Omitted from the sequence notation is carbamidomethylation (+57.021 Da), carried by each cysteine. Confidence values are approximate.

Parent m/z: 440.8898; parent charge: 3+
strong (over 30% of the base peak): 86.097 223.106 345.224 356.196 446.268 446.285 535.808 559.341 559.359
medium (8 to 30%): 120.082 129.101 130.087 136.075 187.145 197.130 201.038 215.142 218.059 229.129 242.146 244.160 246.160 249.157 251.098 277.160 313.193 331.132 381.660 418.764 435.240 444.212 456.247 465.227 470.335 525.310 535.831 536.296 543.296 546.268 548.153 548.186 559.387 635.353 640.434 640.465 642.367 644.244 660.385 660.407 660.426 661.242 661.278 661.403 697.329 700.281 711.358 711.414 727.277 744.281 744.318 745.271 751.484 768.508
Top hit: GCTDNLTLTVAR
Est. probability: 99%
Modified residues: only the fixed ones
Chemical formula: C53H93N17O20S
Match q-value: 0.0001
Protein: PDZ and LIM domain protein 1 (PDLIM1, O00151)
Residues: 72-83
Protein's organism: Homo sapiens
Order taken from the database: G1-C2, T3-N5, A11-R12
Annotation: {"y2": 246.160, "y3": 345.224, "y4": 446.268, "y5": 559.359, "y6": 660.407, "b2": 218.059, "b5": 548.186, "y2-NH3": 229.129, "y10-H2O 2+": 543.296, "b6-NH3": 644.244, "b7-NH3": 745.271, "int. TDNL": 444.212, "imm(L/I)": 86.097}

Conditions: Species: Homo sapiens. Deep one-shot shotgun proteome profiling of a human induced pluripotent stem cell line using a two-meter monolithic silica C18 capillary column without prefractionation. Measurements were done in triplicate to build a customized protein database; there are no experimental groups. Proteins were proteolysed with trypsin. These spectra were measured on TripleTOF 5600.